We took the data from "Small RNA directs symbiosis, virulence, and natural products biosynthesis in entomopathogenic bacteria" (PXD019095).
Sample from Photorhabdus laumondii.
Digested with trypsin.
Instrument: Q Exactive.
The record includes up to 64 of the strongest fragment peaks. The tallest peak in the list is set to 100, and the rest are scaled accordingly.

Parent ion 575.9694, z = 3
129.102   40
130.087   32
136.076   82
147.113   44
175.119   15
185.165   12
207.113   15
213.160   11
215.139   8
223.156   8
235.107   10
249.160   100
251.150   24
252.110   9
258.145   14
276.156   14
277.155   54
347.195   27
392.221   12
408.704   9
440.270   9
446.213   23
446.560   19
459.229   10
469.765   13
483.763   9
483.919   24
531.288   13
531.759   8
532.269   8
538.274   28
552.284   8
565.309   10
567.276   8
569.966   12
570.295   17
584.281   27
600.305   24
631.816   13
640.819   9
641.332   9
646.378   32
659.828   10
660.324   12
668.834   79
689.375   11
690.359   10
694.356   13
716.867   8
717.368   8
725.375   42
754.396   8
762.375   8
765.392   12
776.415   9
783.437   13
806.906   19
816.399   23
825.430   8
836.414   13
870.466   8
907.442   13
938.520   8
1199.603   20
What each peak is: y1-H2O at 129.102, y1-NH3 at 130.087, imm(Y) at 136.076, y1 at 147.113, int(LV-CO) at 185.165, int(LV) at 213.160, int(LH-CO) at 223.156, a2 at 249.160, int(LH) at 251.150, int(HN) at 252.110, y2-H2O at 258.145, y2 at 276.156, b2 at 277.155, y3 at 347.195, y7²⁺ at 392.221, y13³⁺ at 483.919, b9-H2O²⁺ at 531.759, b9-H2O²⁺+i at 532.269, y14³⁺ at 538.274, prec-H2O³⁺ at 569.966, prec-NH3³⁺ at 570.295, b10²⁺ at 584.281, y11²⁺ at 600.305, b11-H2O²⁺ at 631.816, b11²⁺ at 640.819, y6 at 646.378, y12-H2O²⁺ at 659.828, y12-NH3²⁺ at 660.324, y12²⁺ at 668.834, b12²⁺ at 690.359, b13-H2O²⁺ at 716.867, b13-NH3²⁺ at 717.368, y13²⁺ at 725.375, y7 at 783.437, y14²⁺ at 806.906, y8 at 870.466, y11 at 1199.603
Putative IDs:
- IYLHNNTSHSLVAEK	high
Monoisotopic mass: 1724.8846 Da
Intensity explained: 74%
Protein: Calcineurin-like phosphoesterase domain-containing protein (GPY51_14615, A0A6L9JQH1)
Stretches of unproven order: N5-T7